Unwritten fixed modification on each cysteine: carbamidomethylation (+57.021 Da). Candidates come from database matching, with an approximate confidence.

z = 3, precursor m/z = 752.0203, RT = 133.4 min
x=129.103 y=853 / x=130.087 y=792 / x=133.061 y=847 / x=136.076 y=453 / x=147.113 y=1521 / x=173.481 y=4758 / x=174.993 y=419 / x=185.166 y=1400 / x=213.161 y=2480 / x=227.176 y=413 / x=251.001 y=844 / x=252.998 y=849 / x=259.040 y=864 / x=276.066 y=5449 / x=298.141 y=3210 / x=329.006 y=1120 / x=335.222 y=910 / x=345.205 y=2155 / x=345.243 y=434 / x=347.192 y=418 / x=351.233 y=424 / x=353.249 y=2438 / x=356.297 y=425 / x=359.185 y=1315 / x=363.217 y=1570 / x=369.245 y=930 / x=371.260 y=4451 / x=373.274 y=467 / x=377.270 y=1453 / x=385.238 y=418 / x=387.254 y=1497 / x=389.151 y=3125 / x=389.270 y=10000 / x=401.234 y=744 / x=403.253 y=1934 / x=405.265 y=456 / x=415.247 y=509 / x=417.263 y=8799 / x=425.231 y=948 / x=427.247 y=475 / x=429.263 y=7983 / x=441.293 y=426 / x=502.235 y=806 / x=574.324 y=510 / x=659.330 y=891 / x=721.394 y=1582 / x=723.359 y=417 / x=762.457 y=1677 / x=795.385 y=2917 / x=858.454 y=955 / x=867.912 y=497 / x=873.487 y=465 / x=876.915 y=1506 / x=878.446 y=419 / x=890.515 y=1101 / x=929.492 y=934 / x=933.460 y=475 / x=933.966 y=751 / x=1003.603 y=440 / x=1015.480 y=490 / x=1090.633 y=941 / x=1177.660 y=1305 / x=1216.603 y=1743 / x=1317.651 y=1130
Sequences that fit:
#1 DCILYSGGATGTEAHFGGIAEK, probability 99%
PTMs: only the fixed ones | Chemical formula: C97H148N26O34S | Protein: Uncharacterized protein (DVU_2427, Q729C4) | Residues: 35-56
Ion assignments:
x=129.103 y=853 (y1-H2O) / x=130.087 y=792 (y1-NH3) / x=133.061 y=847 (n/a) / x=136.076 y=453 (Imm-Y) / x=147.113 y=1521 (y1) / x=173.481 y=4758 (n/a) / x=174.993 y=419 (n/a) / x=185.166 y=1400 (n/a) / x=213.161 y=2480 (n/a) / x=227.176 y=413 (n/a) / x=251.001 y=844 (n/a) / x=252.998 y=849 (n/a) / x=259.040 y=864 (n/a) / x=276.066 y=5449 (b2) / x=298.141 y=3210 (n/a) / x=329.006 y=1120 (n/a) / x=335.222 y=910 (n/a) / x=345.205 y=2155 (n/a) / x=345.243 y=434 (n/a) / x=347.192 y=418 (y3) / x=351.233 y=424 (n/a) / x=353.249 y=2438 (n/a) / x=356.297 y=425 (n/a) / x=359.185 y=1315 (n/a) / x=363.217 y=1570 (n/a) / x=369.245 y=930 (n/a) / x=371.260 y=4451 (n/a) / x=373.274 y=467 (n/a) / x=377.270 y=1453 (n/a) / x=385.238 y=418 (n/a) / x=387.254 y=1497 (n/a) / x=389.151 y=3125 (b3) / x=389.270 y=10000 (n/a) / x=401.234 y=744 (n/a) / x=403.253 y=1934 (n/a) / x=405.265 y=456 (n/a) / x=415.247 y=509 (n/a) / x=417.263 y=8799 (n/a) / x=425.231 y=948 (n/a) / x=427.247 y=475 (n/a) / x=429.263 y=7983 (n/a) / x=441.293 y=426 (n/a) / x=502.235 y=806 (b4) / x=574.324 y=510 (y6) / x=659.330 y=891 (y13²⁺) / x=721.394 y=1582 (y7) / x=723.359 y=417 (y15²⁺) / x=762.457 y=1677 (n/a) / x=795.385 y=2917 (y17²⁺) / x=858.454 y=955 (y8) / x=867.912 y=497 (y18-H2O²⁺) / x=873.487 y=465 (n/a) / x=876.915 y=1506 (y18²⁺) / x=878.446 y=419 (n/a) / x=890.515 y=1101 (n/a) / x=929.492 y=934 (y9) / x=933.460 y=475 (y19²⁺) / x=933.966 y=751 (y19²⁺+i) / x=1003.603 y=440 (n/a) / x=1015.480 y=490 (n/a) / x=1090.633 y=941 (n/a) / x=1177.660 y=1305 (n/a) / x=1216.603 y=1743 (y12) / x=1317.651 y=1130 (y13)

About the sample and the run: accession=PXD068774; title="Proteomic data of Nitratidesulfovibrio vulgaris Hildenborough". Sample organism: Nitratidesulfovibrio vulgaris str. Hildenborough. Cell pellets freeze-thaw lysed, deoxycholate, DTT/IAA, in-solution trypsin digestion, BSA spike, C18 ziptip desalting; nanoLC C18 120-min gradient, Orbitrap Fusion positive mode, CID MS2 in ion trap, label-free. Sample conditions: strain: Hildenborough DSM 644; material: whole cell pellet; treatment: no sulfamethoxazole; dose: 0 µM; medium: hydrogen, acetate, sulfate; time: day 31, late stationary phase; extract: tryptic digest of crude extract. Cleavage enzyme: trypsin. Instrument: Orbitrap Fusion, HCD.